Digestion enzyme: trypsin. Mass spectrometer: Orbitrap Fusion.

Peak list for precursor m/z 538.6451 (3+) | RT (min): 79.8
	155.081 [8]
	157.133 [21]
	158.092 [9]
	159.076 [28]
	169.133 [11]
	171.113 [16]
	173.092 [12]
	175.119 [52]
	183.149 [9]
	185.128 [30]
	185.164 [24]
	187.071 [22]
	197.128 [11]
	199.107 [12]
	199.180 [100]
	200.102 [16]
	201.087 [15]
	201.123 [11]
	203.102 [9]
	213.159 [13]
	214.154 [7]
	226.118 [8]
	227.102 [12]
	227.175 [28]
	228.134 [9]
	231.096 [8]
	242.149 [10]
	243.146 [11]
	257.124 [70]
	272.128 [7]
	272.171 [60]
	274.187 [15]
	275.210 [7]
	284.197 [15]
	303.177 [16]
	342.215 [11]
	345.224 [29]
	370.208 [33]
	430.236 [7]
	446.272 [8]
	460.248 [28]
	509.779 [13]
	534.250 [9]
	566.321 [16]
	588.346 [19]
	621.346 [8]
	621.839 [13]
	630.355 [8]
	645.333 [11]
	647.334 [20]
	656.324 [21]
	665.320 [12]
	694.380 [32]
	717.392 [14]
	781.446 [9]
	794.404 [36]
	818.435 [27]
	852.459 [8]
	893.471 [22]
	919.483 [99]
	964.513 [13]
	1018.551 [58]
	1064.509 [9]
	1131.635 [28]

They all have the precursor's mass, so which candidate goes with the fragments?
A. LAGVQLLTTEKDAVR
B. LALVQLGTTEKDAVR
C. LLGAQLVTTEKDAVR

Best fit: C

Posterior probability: 99%
Peak assignments: 158.092 is y1-17, 159.076 is DA-28 internal, 171.113 is LG internal, 175.119 is y1, 185.164 is LV-28 internal, 187.071 is DA internal, 199.180 is a2, 200.102 is AQ internal, 201.123 is VT internal, 203.102 is TT internal, 213.159 is LV internal, 214.154 is QL-28 internal, 227.175 is b2, 231.096 is TE internal, 242.149 is QL internal, 257.124 is GAQ internal, 274.187 is y2, 284.197 is b3, 345.224 is y3, 370.208 is LGAQ internal, 460.248 is y4, 509.779 is y9(2+), 566.321 is y10(2+), 588.346 is y5, 621.346 is y11-18(2+), 621.839 is y11-17(2+), 630.355 is y11(2+), 694.380 is y13(2+), 717.392 is y6, 818.435 is y7, 919.483 is y8, 1018.551 is y9, 1131.635 is y10